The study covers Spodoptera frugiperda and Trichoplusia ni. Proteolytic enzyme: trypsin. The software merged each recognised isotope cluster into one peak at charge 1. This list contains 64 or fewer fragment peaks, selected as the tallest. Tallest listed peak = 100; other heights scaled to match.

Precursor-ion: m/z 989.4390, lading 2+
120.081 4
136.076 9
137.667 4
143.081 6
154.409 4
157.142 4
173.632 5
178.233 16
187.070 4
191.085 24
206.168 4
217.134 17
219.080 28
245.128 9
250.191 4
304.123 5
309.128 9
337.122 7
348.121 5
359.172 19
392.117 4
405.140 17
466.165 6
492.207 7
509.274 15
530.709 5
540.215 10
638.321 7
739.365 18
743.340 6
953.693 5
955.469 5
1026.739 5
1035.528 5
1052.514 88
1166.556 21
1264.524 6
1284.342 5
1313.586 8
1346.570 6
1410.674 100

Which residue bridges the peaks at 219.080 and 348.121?
The interval measures 129.041 and matches glutamate (E), residue mass 129.043.

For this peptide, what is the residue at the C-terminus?
Lysine (K).

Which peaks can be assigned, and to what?
- y12, 1410.674
- y9, 1052.514
- b2, 219.080
- a2, 191.085
- y10, 1166.556
- int. PFN, 359.172
- y6, 739.365
- int. PF-28, 217.134
- b4, 405.140
- y4, 509.274
- immonium Y, 136.076
- int. PF, 245.128
- y5, 638.321
- int. EAQY, 492.207
- b3, 348.121
- y8, 955.469
- int. EG, 187.070
- immonium F, 120.081

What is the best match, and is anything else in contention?
#1 SMEGYPFNPCLTEAQYK (0.99)

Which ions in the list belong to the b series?
b2, b3 and b4.

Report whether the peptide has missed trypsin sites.
It has none.

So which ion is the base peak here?
m/z 1410.674 = y12; the last 12 residues (PFNPCLTEAQYK), charge 1+.

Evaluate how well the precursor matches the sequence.
-0.7 ppm, based on a calculated m/z of 989.4397.